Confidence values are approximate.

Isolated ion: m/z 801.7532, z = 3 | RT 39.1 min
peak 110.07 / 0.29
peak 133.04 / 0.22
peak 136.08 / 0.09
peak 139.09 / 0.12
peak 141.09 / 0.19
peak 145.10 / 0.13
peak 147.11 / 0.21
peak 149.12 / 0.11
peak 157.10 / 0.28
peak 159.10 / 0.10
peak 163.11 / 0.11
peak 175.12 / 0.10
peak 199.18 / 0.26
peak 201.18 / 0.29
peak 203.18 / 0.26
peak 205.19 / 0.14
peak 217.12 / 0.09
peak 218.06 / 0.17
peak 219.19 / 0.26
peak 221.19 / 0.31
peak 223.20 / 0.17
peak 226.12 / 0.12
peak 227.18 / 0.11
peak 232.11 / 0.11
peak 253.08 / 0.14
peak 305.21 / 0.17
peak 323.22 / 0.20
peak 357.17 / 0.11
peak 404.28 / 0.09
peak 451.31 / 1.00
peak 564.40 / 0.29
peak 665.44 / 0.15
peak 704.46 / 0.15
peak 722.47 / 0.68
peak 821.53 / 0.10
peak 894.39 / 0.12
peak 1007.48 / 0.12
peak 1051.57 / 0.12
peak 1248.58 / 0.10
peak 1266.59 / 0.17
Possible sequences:
#1 LLDNEGDHITSAVGC[Carbamidomethyl]VGTIK[iTRAQ8plex] (confidence 90%)
Elemental formula: C95[13C]7H171N28[15N]O35S; Calculated monoisotopic mass: 2402.2418 Da; Explained intensity: 55%; Bond coverage: 9 of 19; Protein: Beta-glucuronidase (C7M84_021841, A0A423S8R7); Organism: Penaeus vannamei; Neutral mass: 2402.238 Da; Order not fixed by the main ion series: D3-H8, T10-A12, V13-C15
Explained peaks:
110.07 Imm-H
133.04 Imm-C(cam)
157.10 int. VG
199.18 a2
218.06 int. GC[Carbamidomethyl]
227.18 b2
305.21 tag ion
451.31 y1
564.40 y2
665.44 y3
704.46 y4-H2O
722.47 y4
821.53 y5
894.39 b8
1007.48 b9
1248.58 b12-H2O
1266.59 b12

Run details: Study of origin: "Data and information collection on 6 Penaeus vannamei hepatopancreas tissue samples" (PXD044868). Biological source: Penaeus vannamei. Experimental condition: material: hepatopancreas; treatment: white spot syndrome virus infection; time: 12 h post infection. Proteolysis was carried out with trypsin. The mass spectrometer used for acquisition was Q Exactive HF.